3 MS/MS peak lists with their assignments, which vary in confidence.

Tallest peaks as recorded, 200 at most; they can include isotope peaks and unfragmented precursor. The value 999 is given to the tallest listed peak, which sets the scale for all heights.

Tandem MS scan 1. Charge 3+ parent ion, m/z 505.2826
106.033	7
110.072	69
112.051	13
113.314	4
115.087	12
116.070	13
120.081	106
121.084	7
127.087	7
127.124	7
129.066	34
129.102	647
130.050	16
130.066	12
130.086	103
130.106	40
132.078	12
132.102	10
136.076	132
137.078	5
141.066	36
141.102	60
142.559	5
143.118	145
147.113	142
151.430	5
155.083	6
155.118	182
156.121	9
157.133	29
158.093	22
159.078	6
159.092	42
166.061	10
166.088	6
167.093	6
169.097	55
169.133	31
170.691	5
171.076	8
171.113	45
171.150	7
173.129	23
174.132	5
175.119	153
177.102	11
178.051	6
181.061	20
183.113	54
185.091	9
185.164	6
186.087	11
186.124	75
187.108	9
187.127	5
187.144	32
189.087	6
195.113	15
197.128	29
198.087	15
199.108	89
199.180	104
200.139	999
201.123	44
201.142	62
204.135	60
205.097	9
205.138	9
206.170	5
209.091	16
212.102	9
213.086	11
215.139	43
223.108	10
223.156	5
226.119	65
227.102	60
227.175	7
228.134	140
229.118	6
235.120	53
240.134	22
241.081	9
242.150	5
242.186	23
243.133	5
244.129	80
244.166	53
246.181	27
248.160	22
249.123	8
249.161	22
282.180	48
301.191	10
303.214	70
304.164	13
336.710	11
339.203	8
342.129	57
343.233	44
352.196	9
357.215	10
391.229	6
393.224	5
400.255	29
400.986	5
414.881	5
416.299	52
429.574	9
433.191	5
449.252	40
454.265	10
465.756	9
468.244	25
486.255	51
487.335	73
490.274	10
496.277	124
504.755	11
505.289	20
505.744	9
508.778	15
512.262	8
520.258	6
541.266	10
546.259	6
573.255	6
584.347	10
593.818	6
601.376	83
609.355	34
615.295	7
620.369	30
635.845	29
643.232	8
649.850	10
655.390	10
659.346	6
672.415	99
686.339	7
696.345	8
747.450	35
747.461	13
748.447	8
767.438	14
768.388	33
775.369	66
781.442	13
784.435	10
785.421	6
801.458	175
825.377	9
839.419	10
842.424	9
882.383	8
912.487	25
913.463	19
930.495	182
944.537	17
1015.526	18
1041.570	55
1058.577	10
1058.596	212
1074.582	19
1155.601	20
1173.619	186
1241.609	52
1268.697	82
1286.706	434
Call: [Carbamidomethyl]-GILDKEEANAIKR, 70%
Peak annotations:
158.093,y1-NH3
175.119,y1
186.087,AN internal
199.180,IL-CO internal
200.139,a2
201.123,LD-CO internal
201.142,a2 isotope
227.175,IL internal
228.134,b2
229.118,LD internal
242.186,IK internal
244.129,DK internal
301.191,y5++
303.214,y2
336.710,y6++
357.215,LDK internal
416.299,y3
429.574,y11+++
465.756,y8++
486.255,LDKE internal
487.335,y4
541.266,b10-NH3++
601.376,y5
655.390,y6-NH3
672.415,y6
784.435,y7-NH3
801.458,y7
842.424,b7
912.487,y8-H2O
913.463,b8
930.495,y8
1041.570,y9-NH3
1058.596,y9
1155.601,y10-H2O
1173.619,y10
1268.697,y11-H2O
1286.706,y11

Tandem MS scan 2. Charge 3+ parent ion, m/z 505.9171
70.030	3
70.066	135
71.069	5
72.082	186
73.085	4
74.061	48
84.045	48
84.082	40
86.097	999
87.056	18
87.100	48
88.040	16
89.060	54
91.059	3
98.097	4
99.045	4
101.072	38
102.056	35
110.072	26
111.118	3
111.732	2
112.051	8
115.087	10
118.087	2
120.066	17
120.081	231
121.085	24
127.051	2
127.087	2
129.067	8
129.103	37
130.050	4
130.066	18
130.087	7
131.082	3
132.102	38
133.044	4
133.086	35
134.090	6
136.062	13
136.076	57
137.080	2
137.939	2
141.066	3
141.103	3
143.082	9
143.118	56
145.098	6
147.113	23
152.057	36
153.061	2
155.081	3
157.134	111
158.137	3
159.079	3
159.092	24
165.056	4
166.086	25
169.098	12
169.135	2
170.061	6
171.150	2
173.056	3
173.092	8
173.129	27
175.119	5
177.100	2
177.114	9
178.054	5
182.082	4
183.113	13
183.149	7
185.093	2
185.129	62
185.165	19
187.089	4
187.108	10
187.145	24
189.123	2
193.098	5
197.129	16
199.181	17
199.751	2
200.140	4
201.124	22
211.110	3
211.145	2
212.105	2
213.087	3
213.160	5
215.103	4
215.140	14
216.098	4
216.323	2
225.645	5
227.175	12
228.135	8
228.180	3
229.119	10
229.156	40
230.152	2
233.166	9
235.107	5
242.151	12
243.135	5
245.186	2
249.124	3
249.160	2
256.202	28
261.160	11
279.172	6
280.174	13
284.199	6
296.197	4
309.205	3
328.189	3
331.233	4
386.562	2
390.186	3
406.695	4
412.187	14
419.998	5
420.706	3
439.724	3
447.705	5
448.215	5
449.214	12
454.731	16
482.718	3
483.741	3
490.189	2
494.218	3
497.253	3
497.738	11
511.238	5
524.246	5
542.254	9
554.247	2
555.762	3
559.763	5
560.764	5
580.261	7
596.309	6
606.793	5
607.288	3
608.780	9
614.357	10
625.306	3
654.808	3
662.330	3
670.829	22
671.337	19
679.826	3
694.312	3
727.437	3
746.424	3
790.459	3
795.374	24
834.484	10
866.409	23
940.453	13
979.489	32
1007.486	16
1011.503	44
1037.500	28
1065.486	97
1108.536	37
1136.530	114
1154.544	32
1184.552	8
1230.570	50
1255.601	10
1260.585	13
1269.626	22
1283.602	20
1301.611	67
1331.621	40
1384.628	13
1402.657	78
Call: none found

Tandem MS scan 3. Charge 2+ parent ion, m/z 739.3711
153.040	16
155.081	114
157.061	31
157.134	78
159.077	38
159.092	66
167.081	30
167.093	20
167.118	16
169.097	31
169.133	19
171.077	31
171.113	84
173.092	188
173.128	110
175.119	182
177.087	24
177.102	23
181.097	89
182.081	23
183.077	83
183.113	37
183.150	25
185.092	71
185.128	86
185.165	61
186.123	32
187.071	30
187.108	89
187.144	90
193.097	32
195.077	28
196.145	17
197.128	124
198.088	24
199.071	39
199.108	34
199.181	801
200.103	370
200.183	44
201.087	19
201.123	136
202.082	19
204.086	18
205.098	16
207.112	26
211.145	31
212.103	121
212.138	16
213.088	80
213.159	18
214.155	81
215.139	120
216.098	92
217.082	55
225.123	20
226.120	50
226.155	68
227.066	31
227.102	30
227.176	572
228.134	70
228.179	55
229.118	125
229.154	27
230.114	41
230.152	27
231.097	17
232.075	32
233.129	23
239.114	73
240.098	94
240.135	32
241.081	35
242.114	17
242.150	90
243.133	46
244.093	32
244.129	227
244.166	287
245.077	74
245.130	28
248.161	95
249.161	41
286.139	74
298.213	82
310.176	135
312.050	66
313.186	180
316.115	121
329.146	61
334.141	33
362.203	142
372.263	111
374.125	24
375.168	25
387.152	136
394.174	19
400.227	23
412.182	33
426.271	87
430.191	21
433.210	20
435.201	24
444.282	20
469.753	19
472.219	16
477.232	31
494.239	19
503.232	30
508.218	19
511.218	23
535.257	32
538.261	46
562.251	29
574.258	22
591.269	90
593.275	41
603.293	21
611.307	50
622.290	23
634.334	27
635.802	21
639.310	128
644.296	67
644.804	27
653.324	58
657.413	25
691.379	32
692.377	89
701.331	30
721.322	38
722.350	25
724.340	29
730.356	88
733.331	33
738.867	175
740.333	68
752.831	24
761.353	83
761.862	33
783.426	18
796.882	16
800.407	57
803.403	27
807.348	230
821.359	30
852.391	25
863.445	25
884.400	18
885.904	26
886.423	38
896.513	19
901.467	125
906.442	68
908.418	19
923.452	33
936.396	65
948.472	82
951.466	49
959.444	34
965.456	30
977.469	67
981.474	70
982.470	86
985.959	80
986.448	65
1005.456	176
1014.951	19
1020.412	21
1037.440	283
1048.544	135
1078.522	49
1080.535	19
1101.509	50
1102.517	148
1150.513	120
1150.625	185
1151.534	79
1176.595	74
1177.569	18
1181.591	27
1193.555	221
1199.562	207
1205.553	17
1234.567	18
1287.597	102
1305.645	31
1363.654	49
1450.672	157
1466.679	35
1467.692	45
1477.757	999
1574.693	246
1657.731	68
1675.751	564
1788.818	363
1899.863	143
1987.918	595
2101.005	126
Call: TAEQFDEWVKPK, 75%
Peak annotations:
155.081,b2-H2O
159.092,imm W
173.092,b2
226.155,y2-H2O
244.166,y2
372.263,y3
412.182,b4-H2O
430.191,b4
653.324,y10++
657.413,y5
730.356,p-H2O++
901.467,y7
1048.544,y8
1176.595,y9
1234.567,b10
1305.645,y10

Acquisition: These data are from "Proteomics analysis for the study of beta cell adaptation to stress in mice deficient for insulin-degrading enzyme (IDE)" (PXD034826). Sample from Mus musculus. Islets (~100 per mouse) lysed in RIPA, ethanol-precipitated, reduced/alkylated (TCEP/CAA), trypsin digested; nanoLC on 50 cm C18 column, 180 min gradient, Q Exactive Plus, top-10 data-dependent HCD, triplicate injections. The digest was prepared with trypsin. Fragment peaks have been charge-reduced to 1+ wherever their charge could be determined.